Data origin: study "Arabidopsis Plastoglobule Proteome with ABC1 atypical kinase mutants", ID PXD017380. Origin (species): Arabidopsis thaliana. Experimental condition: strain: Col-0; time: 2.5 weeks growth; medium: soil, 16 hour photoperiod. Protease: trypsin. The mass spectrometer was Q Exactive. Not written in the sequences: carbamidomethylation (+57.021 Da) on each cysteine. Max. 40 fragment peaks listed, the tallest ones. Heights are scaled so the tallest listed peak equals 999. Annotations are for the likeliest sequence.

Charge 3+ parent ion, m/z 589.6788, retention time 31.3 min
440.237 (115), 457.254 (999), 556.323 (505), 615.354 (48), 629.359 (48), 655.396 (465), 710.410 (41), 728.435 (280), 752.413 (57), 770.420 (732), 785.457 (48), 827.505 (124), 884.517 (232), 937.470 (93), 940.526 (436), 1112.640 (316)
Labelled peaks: 457.25 (y4), 770.42 (y7), 556.32 (y5), 655.40 (y6), 940.53 (y9), 1112.64 (b11), 728.44 (b7), 884.52 (b9), 827.51 (b8), 752.41 (y7-H2O), 615.35 (b6)
Suggested sequence: VKQTTGIVGLDVVPNAR - almost certain, 99%
Modifications: none; Molecular formula: C77H135N23O24; Calculated mass: 1766.0050 Da; Matched intensity: 92%; Bonds covered: 8 of 16